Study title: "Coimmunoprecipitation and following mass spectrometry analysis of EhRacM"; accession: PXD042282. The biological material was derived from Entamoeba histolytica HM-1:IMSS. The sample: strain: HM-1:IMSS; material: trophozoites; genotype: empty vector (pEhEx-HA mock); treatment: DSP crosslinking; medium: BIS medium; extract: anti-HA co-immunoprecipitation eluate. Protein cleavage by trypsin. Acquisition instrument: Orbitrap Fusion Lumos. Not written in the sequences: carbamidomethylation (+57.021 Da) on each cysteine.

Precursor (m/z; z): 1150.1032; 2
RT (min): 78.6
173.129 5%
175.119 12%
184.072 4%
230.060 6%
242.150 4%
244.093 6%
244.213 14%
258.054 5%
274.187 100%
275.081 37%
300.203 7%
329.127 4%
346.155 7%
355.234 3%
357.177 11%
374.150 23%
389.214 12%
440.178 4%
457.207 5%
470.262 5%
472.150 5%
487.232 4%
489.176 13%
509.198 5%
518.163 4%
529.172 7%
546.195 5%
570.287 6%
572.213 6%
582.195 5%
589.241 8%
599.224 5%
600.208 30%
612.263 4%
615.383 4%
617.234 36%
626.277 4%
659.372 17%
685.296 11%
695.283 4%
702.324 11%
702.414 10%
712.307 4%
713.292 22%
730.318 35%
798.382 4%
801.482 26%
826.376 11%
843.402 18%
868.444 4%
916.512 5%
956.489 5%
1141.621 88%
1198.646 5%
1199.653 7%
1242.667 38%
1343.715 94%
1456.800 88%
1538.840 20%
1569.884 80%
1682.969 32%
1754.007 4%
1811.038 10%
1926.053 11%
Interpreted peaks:
  175.119 y1
  242.150 GAI internal
  244.093 QD internal
  258.054 b2-17
  274.187 y2
  275.081 b2
  346.155 a3
  355.234 GAII internal
  357.177 DGAI internal
  374.150 b3
  389.214 y3
  472.150 b4-17
  489.176 b4
  529.172 b5-17
  546.195 b5
  589.241 a6
  599.224 b6-18
  600.208 b6-17
  615.383 y5
  617.234 b6
  702.324 a7
  702.414 y6
  712.307 b7-18
  713.292 b7-17
  730.318 b7
  801.482 y7
  826.376 b8-17
  843.402 b8
  916.512 y8
  956.489 b9
  1141.621 y10
  1242.667 y11
  1343.715 y12
  1456.800 y13
  1569.884 y14
  1682.969 y15
  1754.007 y16
  1811.038 y17
  1926.053 y18
Peptide call: CNVDGAIIITTPQDVSLIDVR
Estimated probability: 0.99
Formula: C98H167N27O34S | Error: +1.3 ppm | Bond coverage: 17 of 20 | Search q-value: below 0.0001 | Species: Entamoeba histolytica | Neutral mass: 2298.192 Da